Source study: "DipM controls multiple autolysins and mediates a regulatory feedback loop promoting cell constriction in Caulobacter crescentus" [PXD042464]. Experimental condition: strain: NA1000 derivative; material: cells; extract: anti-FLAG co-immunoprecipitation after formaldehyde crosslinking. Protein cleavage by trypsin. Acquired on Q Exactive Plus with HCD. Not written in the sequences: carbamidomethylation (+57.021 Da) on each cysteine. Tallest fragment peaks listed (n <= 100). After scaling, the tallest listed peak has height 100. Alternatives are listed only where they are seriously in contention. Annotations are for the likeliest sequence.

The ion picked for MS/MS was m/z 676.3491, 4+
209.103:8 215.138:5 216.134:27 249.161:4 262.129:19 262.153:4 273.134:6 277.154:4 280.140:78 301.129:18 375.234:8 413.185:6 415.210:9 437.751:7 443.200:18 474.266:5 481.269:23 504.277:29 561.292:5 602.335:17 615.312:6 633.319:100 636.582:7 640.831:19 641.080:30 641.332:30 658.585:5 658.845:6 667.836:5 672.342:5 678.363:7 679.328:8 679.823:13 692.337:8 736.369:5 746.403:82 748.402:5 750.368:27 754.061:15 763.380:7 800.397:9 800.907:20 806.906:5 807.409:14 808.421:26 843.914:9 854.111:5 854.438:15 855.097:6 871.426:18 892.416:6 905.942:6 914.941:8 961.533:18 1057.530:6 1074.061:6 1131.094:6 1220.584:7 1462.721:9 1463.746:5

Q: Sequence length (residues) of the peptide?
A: 23 residues.

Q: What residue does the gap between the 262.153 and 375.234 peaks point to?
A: Taking the difference yields 113.081, in agreement with leucine or isoleucine (L/I), residue mass 113.084.

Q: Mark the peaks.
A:
* 209.103 = internal AH
* 216.134 = internal SK
* 249.161 = internal YL-28
* 262.129 = b3-18
* 262.153 = y2
* 273.134 = internal HY-28
* 277.154 = internal YL
* 280.140 = b3
* 301.129 = internal HY
* 375.234 = y3
* 415.210 = a4
* 437.751 = y7^2+
* 443.200 = b4
* 481.269 = y8^2+
* 504.277 = y4
* 602.335 = y10^2+
* 615.312 = y5-18
* 633.319 = y5
* 640.831 = y21^4+
* 641.080 = y21^4+ iso1
* 641.332 = y21^4+ iso2
* 658.585 = y22^4+
* 746.403 = y6
* 750.368 = b13^2+
* 754.061 = y19^3+
* 806.906 = b14^2+
* 808.421 = y20^3+
* 854.111 = y21^3+
* 854.438 = y21^3+ iso1
* 871.426 = b15^2+
* 905.942 = b16-18^2+
* 914.941 = b16^2+
* 961.533 = y8
* 1074.061 = y18^2+

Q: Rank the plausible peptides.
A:
* AAHYLDFERPIADLESKIEELSR (very high, 99%)